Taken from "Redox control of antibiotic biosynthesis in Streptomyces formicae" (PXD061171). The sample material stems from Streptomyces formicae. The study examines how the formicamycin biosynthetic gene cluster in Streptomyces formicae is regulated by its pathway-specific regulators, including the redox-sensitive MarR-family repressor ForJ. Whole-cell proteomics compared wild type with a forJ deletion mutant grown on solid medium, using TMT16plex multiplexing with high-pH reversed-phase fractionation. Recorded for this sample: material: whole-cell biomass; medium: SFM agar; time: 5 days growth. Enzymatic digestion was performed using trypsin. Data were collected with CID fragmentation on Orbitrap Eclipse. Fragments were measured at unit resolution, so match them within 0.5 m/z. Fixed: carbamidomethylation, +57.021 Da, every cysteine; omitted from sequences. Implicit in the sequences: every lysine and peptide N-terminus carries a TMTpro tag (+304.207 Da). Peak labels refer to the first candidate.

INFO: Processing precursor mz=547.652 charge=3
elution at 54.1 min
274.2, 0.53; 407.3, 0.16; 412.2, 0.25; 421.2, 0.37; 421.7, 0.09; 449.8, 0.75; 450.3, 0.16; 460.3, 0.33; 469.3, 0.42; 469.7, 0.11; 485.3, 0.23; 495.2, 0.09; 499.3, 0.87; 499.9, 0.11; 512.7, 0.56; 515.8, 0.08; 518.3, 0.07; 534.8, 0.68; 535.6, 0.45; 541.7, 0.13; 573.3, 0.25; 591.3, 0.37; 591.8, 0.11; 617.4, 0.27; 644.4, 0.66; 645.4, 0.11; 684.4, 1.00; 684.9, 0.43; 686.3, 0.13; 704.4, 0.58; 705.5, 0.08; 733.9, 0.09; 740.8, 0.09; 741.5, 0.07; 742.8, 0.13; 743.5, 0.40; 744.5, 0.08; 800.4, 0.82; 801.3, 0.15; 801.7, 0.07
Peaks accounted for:
y2: 274.2
y4: 460.3
y5: 573.3
y6: 644.4
y7: 743.5
y8: 800.4
y9++: 469.3
y10++: 512.7
b3: 518.3
b4: 617.4
b5: 704.4
b7++: 449.8
b8++: 499.3
b9++: 534.8
b10++: 591.8
b12++: 684.4
b13++: 733.9
b5-H2O: 686.3
precursor-H2O+++: 541.7
y6 iso1: 645.4
b5 iso1: 705.5
y7 iso1: 744.5
y8 iso1: 801.3
Suggested sequence: GVGVSHGVAIGEVR [99%]
Chemical formula: C65[13C]7H122N20[15N]2O21 | Calculated monoisotopic mass: 1639.9330 Da | Residues the ladder does not order: G1-G3, G11-E12